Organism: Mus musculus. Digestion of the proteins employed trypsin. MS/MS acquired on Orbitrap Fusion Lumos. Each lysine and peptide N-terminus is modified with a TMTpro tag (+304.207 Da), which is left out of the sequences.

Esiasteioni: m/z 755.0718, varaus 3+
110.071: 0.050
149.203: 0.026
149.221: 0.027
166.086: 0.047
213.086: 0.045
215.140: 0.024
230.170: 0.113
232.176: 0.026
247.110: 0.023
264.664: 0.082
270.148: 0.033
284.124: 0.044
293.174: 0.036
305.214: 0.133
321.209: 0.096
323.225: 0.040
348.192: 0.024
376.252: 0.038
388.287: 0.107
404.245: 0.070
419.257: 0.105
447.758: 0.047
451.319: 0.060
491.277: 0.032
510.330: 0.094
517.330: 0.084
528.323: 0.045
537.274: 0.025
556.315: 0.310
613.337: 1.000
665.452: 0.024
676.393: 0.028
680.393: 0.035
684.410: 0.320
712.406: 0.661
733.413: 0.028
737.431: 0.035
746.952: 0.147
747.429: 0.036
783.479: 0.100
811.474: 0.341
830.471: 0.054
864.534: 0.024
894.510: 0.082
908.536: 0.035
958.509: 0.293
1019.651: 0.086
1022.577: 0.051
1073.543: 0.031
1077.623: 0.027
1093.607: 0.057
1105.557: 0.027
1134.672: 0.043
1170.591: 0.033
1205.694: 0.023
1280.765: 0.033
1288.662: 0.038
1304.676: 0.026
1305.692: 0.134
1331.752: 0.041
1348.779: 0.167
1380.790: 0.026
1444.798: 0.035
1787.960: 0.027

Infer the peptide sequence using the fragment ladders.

Precursor neutral mass is 2262.194 Da (m/z 755.0718, charge state 3+).

Series: y; read from: C-terminus; start: water plus a proton (19.018):
y ion 908.536: +889.518 = an unread stretch
y ion 1022.577: +114.041 = N
y ion 1093.607: +71.030 = A
y ion 1305.692: +212.085 = a gap (could be D + P, in either order)
Last y ion to MH+: 957.51 = an unread stretch

b ions read from the N-terminal end; the starting point is a proton (1.007):
b1 419.257: +418.250 = N with the terminal +304.21
b2 556.315: +137.058 = H
b3 613.337: +57.022 = G
b4 712.406: +99.069 = V
b5 811.474: +99.068 = V
b6 958.509: +147.035 = M(+15.99)
b8 1170.591: +212.082 = a gap (could be D + P, in either order)
b ion 1787.960: +617.369 = an unread stretch
Spacing between the final b ion and MH+ minus water: 457.23 = an unread stretch

b 1787.960 plus y 908.536 differs from the neutral mass plus two protons by 432.29 = K(+304.21)

So far the sequence reads NHGVVM(ox)(212.082 Da)ANK(457.23 Da), with masses in place of the unread parts.

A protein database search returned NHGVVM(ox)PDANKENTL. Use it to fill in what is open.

Gap 212.082 -> PD (212.080)
Gap 457.23 -> ENTL (457.217)
Whole peptide: calculated 2262.192 Da, measured 2262.194.

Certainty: 0.99
Peaks accounted for: 110.071 (imm(H)) | 213.086 (internal PD) | 215.140 (y2-H2O) | 247.110 (internal VM(ox)) | 270.148 (b2-NH3 2+) | 284.124 (internal PDA) | 305.214 (whole tag) | 348.192 (b4-NH3 2+) | 419.257 (b1) | 528.323 (a2) | 556.315 (b2) | 613.337 (b3) | 676.393 (internal NKE) | 684.410 (a4) | 712.406 (b4) | 733.413 (internal DANK) | 747.429 (internal ANKE) | 783.479 (a5) | 811.474 (b5) | 830.471 (internal PDANK) | 894.510 (b6-CH4SO) | 908.536 (y5) | 958.509 (b6) | 1022.577 (y6) | 1093.607 (y7) | 1170.591 (b8) | 1288.662 (y9-NH3) | 1305.692 (y9) | 1787.960 (b11)